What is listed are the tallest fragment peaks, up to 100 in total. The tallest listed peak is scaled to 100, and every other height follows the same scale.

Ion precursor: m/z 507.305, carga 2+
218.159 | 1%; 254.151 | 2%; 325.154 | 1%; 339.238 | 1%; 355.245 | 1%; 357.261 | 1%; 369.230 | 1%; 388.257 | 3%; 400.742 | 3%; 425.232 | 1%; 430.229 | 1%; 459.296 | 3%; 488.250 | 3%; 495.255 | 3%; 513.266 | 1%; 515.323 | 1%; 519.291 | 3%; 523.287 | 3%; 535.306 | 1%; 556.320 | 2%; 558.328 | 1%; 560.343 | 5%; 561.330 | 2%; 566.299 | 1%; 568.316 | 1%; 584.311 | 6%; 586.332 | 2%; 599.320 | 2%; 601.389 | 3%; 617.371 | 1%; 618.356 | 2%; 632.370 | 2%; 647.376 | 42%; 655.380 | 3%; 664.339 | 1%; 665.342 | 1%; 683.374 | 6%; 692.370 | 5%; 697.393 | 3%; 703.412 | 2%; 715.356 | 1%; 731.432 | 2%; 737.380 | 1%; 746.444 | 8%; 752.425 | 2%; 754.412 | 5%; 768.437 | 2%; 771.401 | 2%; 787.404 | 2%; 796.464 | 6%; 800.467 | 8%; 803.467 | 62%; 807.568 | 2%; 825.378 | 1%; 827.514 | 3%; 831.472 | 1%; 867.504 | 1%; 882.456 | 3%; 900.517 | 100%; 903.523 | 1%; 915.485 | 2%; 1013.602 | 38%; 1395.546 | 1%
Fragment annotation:
  388.257 y4
  459.296 y5 +A
  560.343 y6 +T
  647.376 y7 +S
  746.444 y8 +V
  803.467 y9 +G
  900.517 y10 +P
  697.393 b8
  796.464 b9 +V
  867.504 b10 +A
  1013.602 prec
  254.151 int(PGV)
  513.266 int(PGVSTA)
Top candidate: LPGVSTAAVAK (99%)
Molecular formula: C45H80N12O14
Share of listed intensity explained: 71%
Observed mass: 1012.595 Da

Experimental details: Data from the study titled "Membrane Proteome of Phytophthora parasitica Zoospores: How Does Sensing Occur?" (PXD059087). The biological material was derived from Phytophthora nicotianae. Experimental condition: material: zoospore flagella membrane fraction; time: zoospore stage; medium: V8 liquid medium, then 2% water agar for 7 days, zoospores released in water; extract: membrane-enriched (Mem-PER), SDS-PAGE gel band in-gel tryptic digest. Protein digestion was performed with trypsin. Instrument used: timsTOF Pro.